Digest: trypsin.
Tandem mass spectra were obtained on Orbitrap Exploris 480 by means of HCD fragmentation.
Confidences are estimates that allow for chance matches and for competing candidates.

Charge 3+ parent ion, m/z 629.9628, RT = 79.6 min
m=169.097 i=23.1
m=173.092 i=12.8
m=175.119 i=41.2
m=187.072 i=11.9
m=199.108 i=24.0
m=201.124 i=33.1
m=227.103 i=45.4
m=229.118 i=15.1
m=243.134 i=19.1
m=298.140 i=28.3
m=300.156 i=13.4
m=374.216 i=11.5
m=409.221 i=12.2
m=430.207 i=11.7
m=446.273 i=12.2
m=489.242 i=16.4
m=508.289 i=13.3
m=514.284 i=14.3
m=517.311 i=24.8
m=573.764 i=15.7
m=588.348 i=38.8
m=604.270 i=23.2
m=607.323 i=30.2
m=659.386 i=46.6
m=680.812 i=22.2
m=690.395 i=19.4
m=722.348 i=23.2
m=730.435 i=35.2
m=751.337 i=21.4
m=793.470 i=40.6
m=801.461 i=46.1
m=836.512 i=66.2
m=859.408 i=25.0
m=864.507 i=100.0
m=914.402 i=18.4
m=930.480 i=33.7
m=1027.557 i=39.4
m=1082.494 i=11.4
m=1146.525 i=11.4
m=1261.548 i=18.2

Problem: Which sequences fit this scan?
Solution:
- ADIEVVDSEAHDGIFDR (almost certain)

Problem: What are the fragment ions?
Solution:
ion	m/z
y1	175.119
b2	187.072
b3	300.156
y7++	430.207
y10++	573.764
y5	607.323
y12++	680.812
y6	722.348
y7	859.408
y10	1146.525
y11	1261.548

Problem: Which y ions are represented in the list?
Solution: y1, y5, y6, y7, y10, y11 and y12.